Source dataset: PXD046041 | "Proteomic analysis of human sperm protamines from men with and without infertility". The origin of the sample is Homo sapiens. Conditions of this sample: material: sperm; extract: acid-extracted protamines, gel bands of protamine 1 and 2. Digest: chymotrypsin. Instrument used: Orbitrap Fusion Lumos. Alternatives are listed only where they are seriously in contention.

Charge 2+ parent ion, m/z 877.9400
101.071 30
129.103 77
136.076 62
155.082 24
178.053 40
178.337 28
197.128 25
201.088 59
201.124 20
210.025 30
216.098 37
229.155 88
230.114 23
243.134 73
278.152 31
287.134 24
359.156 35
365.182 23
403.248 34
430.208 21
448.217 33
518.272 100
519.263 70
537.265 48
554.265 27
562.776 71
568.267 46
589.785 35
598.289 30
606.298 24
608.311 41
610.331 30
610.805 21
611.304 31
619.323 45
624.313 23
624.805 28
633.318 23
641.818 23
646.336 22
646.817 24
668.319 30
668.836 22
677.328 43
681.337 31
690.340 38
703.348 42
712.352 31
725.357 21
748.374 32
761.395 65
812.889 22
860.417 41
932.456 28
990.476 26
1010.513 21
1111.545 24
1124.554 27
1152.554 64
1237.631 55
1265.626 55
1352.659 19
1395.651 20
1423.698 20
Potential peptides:
1. RVFDKDGNGYISAAEL: 99%
PTMs: none | Elemental formula: C77H119N21O26 | Precursor error: +1.1 ppm | Explained intensity: 39% | Bonds covered: 8 of 15 | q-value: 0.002 | From protein: Calmodulin-1 (CALM1, P0DP23) | Protein positions: 91-106 | Taxon: Homo sapiens | Order taken from the database: R1-F3, K5-D6, G7-N8, G9-Y10, A14-L16
Fragment matches: immonium Y 136.08, internal SAA 230.11, y2-H2O+ 243.13, internal DKD 359.16, b3+ 403.25, internal NGYI 448.22, b4+ 518.27, b10-NH3++ 568.27, b11-H2O++ 624.31, b11-NH3++ 624.81, b11++ 633.32, b12-NH3++ 668.32, b13-H2O++ 703.35, b13++ 712.35, b6+ 761.40, b8+ 932.46, a10+ 1124.55, b10+ 1152.55, a11+ 1237.63, b11+ 1265.63, b12+ 1352.66, b13+ 1423.70